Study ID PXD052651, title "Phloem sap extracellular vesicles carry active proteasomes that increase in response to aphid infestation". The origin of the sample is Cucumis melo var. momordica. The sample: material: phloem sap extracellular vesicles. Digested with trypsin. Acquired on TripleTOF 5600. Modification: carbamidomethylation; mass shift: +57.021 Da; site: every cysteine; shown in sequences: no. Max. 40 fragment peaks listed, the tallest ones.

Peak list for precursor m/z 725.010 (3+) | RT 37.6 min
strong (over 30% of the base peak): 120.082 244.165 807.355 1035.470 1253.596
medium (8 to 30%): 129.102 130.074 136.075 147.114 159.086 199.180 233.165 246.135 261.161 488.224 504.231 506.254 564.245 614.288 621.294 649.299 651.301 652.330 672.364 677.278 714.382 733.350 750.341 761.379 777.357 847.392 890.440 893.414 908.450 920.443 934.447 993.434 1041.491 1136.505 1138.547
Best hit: LFKEGWFETDIGEDFDPK (high, 99%)
Modified residues: none | Matched intensity: 64% | Cleavages seen: 11 of 17 | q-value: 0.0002 | Taxon: Cucumis melo | Precursor neutral mass: 2172.008 Da | Order taken from the database: L1-F2, K3-F7, F15-D16
Peak identities: {"y1+": 147.114, "y2+": 244.165, "y4+": 506.254, "y5+": 621.294, "y6+": 750.341, "y7+": 807.355, "y8+": 920.443, "y9+": 1035.470, "y10+": 1136.505, "b2+": 261.161, "b7+": 908.450, "b9+": 1138.547, "b10+": 1253.596, "y1-H2O+": 129.102, "b7-H2O+": 890.440, "a2+": 233.165, "internal-WFET": 564.245, "immonium F": 120.082}